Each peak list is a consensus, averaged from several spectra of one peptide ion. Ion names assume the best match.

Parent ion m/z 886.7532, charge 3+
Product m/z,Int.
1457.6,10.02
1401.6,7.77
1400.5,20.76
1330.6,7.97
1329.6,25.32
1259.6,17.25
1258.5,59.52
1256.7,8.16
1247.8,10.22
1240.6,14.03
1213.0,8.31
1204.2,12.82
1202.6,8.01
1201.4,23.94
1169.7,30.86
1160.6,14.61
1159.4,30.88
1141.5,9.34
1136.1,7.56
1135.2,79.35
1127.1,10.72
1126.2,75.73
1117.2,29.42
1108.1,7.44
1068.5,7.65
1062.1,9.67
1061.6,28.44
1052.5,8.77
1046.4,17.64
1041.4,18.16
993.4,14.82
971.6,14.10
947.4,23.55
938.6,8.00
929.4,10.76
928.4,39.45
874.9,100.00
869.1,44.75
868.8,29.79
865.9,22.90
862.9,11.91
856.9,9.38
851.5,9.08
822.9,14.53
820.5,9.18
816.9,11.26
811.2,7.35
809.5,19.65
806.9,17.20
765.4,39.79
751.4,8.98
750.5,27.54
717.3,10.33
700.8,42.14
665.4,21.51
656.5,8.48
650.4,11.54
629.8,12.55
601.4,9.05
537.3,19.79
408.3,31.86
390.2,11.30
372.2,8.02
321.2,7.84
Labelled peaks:
* 321.2 = y(3)
* 390.2 = b(4)
* 408.3 = y(4)
* 537.3 = y(5)
* 601.4 = y(10)²⁺
* 629.8 = b(12)²⁺
* 650.4 = y(6)
* 665.4 = b(13)²⁺ or y(11)²⁺
* 700.8 = y(12)²⁺
* 717.3 = b(7)
* 750.5 = y(13)²⁺
* 765.4 = y(7)
* 806.9 = y(14)²⁺
* 809.5 = b(15)²⁺
* 856.9 = b(16)-H2O²⁺
* 865.9 = b(16)²⁺
* 928.4 = y(8)
* 929.4 = y(8) isotope
* 938.6 = b(17)-H2O²⁺
* 947.4 = b(17)²⁺
* 971.6 = y(17)²⁺
* 1041.4 = y(9)
* 1046.4 = b(10)
* 1052.5 = b(19)-H2O²⁺
* 1061.6 = b(19)²⁺
* 1117.2 = b(20)-H2O²⁺
* 1126.2 = b(20)²⁺
* 1135.2 = y(20)²⁺
* 1141.5 = b(11)-H2O
* 1159.4 = b(11)
* 1160.6 = b(11) isotope
* 1169.7 = b(21)²⁺
* 1201.4 = y(10)
* 1202.6 = y(10) isotope
* 1204.2 = b(22)-H2O²⁺
* 1213.0 = b(22)²⁺
* 1240.6 = b(12)-H2O
* 1247.8 = b(23)-H2O²⁺
* 1256.7 = b(23)²⁺
* 1258.5 = b(12)
* 1259.6 = b(12) isotope
* 1329.6 = y(11) or b(13)
* 1400.5 = y(12)
* 1401.6 = y(12) isotope
* 1457.6 = b(14)
Best match: SSSQPTETDLLVAQC[+57.0215]LYDLESSSK [0.99]
Mods: carbamidomethylation on C15
Protein: Small ribosomal subunit protein eS7 (rps7, Q10101)
Taxon: Schizosaccharomyces pombe

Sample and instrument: Species: Schizosaccharomyces pombe. The method of fragmentation was CID. Fragments were measured at unit resolution, so match them within 0.5 m/z.